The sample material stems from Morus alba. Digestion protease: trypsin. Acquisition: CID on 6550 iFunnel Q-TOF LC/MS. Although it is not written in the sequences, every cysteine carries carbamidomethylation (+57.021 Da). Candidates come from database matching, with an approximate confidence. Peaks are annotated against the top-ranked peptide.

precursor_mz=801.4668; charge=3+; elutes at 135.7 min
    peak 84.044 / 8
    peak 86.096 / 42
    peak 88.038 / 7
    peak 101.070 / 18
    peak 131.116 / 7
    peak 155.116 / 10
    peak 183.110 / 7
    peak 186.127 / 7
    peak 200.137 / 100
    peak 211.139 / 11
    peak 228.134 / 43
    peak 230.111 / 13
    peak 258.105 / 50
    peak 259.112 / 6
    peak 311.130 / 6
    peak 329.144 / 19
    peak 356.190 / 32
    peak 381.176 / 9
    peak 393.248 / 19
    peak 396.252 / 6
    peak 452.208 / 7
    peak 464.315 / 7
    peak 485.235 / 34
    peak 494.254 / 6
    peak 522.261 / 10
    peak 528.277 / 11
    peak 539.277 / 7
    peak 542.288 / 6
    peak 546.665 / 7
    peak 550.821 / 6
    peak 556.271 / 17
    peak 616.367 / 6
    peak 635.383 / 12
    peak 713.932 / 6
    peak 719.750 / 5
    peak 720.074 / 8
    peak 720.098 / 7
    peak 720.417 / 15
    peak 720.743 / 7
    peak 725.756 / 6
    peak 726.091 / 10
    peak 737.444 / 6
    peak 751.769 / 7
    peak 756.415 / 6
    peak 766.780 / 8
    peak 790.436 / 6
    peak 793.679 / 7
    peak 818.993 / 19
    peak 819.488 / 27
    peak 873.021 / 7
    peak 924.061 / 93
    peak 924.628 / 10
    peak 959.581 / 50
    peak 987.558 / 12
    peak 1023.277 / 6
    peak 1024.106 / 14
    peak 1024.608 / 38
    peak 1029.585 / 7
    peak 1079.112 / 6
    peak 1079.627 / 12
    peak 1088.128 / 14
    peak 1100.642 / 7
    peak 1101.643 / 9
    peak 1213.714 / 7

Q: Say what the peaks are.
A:
mz,ion
84.044,imm E-H2O
86.096,imm L/I
101.070,imm Q
200.137,a2
228.134,b2
230.111,internal QE-CO
258.105,internal QE
329.144,internal QEA
356.190,b3
393.248,y3
485.235,b4
528.277,a5
550.821,y10²⁺
556.271,b5
713.932,y13²⁺
725.756,y20³⁺
726.091,y20³⁺ isotope
818.993,y15²⁺
819.488,y15²⁺ isotope
924.061,y17²⁺
959.581,y18²⁺
987.558,y9
1024.106,y19²⁺
1079.112,b20²⁺
1079.627,y20-NH3²⁺
1088.128,y20²⁺
1100.642,y10
1101.643,y10 isotope
1213.714,y11

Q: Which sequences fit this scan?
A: NIQEAPLPLNVILSISHAVFVK
Reliability: 99%
Competing matches: none found